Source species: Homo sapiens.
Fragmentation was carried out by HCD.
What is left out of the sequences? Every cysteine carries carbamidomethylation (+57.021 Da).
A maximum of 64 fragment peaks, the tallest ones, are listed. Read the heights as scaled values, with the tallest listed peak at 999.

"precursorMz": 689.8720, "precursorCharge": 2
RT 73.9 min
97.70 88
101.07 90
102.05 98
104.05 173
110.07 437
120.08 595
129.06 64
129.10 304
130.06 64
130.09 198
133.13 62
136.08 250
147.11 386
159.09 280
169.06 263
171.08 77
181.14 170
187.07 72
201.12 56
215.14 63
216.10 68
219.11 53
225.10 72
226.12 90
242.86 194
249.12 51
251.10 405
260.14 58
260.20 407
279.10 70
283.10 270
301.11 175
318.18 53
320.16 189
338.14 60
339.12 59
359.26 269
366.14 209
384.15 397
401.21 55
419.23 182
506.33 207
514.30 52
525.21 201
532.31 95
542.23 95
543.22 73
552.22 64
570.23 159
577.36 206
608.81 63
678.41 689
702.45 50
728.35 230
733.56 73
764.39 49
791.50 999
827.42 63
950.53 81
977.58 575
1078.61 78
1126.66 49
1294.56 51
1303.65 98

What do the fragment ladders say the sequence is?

Precursor (2+) at m/z 689.8720: neutral mass 1377.729 Da.

y ladder, read from the C-terminal end, beginning with water plus a proton (19.018):
y1 147.11: +128.09 = K
y2 260.20: +113.09 = L/I
y3 359.26: +99.06 = V
y4 506.33: +147.07 = F
y5 577.36: +71.03 = A
y6 678.41: +101.05 = T
y7 791.50: +113.09 = L/I
y8 977.58: +186.08 = W
Whole peptide (MH+) minus the last y ion: 401.16 = an unresolved gap

b series, read from the N-terminus, starting from a proton (1.007):
b(n) 187.07: +186.06 = possibly W, or A + D, or E + G
b(n) 301.11: +114.04 = N

From b 301.11, y 977.58 and the neutral mass: 101.05 = T

These singly charged ions give only part of the sequence: (186.06 Da)NTWLTAFVLK. L stands for leucine or isoleucine, which have the same mass.

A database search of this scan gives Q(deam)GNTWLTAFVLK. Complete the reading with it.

Q(deam)G weighs 186.064, for the gap of 186.06.
Whole peptide: calculated 1377.729 Da, measured 1377.729.

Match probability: 99%
Peaks accounted for:
mz,ion
102.05,a1
120.08,immonium F
129.10,y1-H2O
130.09,y1-NH3
147.11,y1
159.09,immonium W
169.06,b2-H2O
187.07,b2
215.14,internal LT
216.10,internal NT
219.11,internal AF
260.20,y2
283.10,b3-H2O
301.11,b3
318.18,internal AFV
320.16,internal TAF
359.26,y3
384.15,b4-H2O
401.21,internal TWL
419.23,internal TAFV
506.33,y4
570.23,b5-H2O
577.36,y5
678.41,y6
791.50,y7
977.58,y8